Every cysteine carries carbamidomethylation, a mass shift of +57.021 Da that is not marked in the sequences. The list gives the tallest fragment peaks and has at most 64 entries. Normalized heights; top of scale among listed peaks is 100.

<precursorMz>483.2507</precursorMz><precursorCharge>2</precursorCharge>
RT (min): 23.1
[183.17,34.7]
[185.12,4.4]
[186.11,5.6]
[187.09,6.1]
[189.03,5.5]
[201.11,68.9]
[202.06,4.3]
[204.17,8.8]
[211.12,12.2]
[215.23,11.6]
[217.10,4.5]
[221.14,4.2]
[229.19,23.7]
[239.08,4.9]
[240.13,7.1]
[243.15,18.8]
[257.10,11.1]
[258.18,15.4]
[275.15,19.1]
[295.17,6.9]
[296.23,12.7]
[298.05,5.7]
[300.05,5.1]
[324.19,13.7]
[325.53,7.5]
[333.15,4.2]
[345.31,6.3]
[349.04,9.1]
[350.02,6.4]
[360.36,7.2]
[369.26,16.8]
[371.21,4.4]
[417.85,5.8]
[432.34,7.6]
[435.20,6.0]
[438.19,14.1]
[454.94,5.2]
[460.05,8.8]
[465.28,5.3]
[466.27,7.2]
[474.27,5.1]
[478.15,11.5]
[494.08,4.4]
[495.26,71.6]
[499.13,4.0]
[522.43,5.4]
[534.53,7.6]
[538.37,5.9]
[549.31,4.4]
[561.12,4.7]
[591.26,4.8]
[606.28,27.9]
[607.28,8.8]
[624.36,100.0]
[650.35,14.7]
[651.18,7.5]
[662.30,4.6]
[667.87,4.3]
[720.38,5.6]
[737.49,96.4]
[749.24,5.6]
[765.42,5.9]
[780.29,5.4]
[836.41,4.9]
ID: EVIEGYQK
Confidence in the match: 99%
Calculated mass: 964.4866 Da
Error: +0.3 ppm
Explained intensity: 58%
Cleavages seen: 6 of 7
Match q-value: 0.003
From protein: Transforming acidic coiled-coil-containing protein 3 (Tacc3, Q9JJ11)
Location: 527-534
Neutral mass: 964.487 Da
Stretches of unproven order: Q7-K8
Identified fragments:
[183.17,34.7] [?]
[185.12,4.4] [?]
[186.11,5.6] [?]
[187.09,6.1] [?]
[189.03,5.5] [?]
[201.11,68.9] [a2]
[202.06,4.3] [?]
[204.17,8.8] [?]
[211.12,12.2] [b2-18]
[215.23,11.6] [?]
[217.10,4.5] [?]
[221.14,4.2] [?]
[229.19,23.7] [b2]
[239.08,4.9] [?]
[240.13,7.1] [?]
[243.15,18.8] [?]
[257.10,11.1] [y2-18]
[258.18,15.4] [y2-17]
[275.15,19.1] [y2]
[295.17,6.9] [?]
[296.23,12.7] [?]
[298.05,5.7] [?]
[300.05,5.1] [?]
[324.19,13.7] [b3-18]
[325.53,7.5] [?]
[333.15,4.2] [?]
[345.31,6.3] [?]
[349.04,9.1] [?]
[350.02,6.4] [?]
[360.36,7.2] [?]
[369.26,16.8] [y6^2]
[371.21,4.4] [?]
[417.85,5.8] [?]
[432.34,7.6] [?]
[435.20,6.0] [?]
[438.19,14.1] [y3]
[454.94,5.2] [?]
[460.05,8.8] [?]
[465.28,5.3] [?]
[466.27,7.2] [?]
[474.27,5.1] [?]
[478.15,11.5] [?]
[494.08,4.4] [?]
[495.26,71.6] [y4]
[499.13,4.0] [?]
[522.43,5.4] [?]
[534.53,7.6] [?]
[538.37,5.9] [?]
[549.31,4.4] [?]
[561.12,4.7] [?]
[591.26,4.8] [?]
[606.28,27.9] [y5-18]
[607.28,8.8] [?]
[624.36,100.0] [y5]
[650.35,14.7] [?]
[651.18,7.5] [?]
[662.30,4.6] [?]
[667.87,4.3] [?]
[720.38,5.6] [y6-17]
[737.49,96.4] [y6]
[749.24,5.6] [?]
[765.42,5.9] [?]
[780.29,5.4] [?]
[836.41,4.9] [y7]

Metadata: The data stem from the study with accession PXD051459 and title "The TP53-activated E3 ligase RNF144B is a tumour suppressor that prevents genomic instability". The sample was taken from Mus musculus. Recorded for this sample: material: oncogene-expressing (E1A, HRas G12V) mouse embryonic fibroblasts; genotype: Rnf144b knockdown (shRNA); medium: DMEM with 10% FBS. Enzyme: trypsin. Mass spectrometer: Orbitrap Eclipse. Fragmentation method: HCD. Fragment masses are of low resolution, good to about 0.5 m/z.